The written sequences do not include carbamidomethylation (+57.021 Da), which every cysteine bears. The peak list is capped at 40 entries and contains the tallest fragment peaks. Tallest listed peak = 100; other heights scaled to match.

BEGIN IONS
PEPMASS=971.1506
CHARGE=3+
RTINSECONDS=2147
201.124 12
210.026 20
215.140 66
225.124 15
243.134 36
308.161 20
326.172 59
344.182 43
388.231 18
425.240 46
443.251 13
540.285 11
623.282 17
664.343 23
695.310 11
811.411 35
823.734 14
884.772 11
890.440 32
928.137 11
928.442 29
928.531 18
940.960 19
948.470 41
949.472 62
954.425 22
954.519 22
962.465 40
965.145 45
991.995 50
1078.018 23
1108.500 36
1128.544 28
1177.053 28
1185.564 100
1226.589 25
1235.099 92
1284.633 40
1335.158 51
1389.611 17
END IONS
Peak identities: 1185.56 is y20^2+, 1235.10 is y21^2+, 215.14 is a2, 326.17 is b3-18, 1335.16 is y23^2+, 992.00 is y16^2+, 425.24 is b4-18, 965.15 is parent-18^3+, 344.18 is b3, 948.47 is y7, 1284.63 is y22^2+, 243.13 is b2, 1108.50 is y8, 811.41 is y6, 890.44 is y23^3+, 1128.54 is y19^2+, 1177.05 is y20-17^2+, 1226.59 is y21-17^2+, 664.34 is y5, 1078.02 is y18^2+, 388.23 is y3, 1389.61 is y11, 623.28 is y9^2+, 225.12 is b2-18, 443.25 is b4, 201.12 is internal TV, 695.31 is y11^2+, 928.14 is y24^3+
Candidates: {"ELTVVNTGDRPIQVGSHCHFFEVNR": "firm, 99%"}
Modifications: only the fixed ones
Molecular formula: C126H195N39O39S
Calculated mass: 2910.4195 Da
Mass error: +3.6 ppm
Intensity explained: 78%
Bond coverage: 15 of 24
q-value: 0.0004
From protein: Urease subunit beta (ureB, A0A0S4KYM1)
Observed mass: 2910.430 Da
Residues whose order the peaks leave open: G8-D9, R10-V14, G15-S16, F21-E22, V23-R25

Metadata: This sample is of Candidatus Nitrospira inopinata origin. enzyme=trypsin. Note that the data were acquired on Q Exactive HF with HCD fragmentation.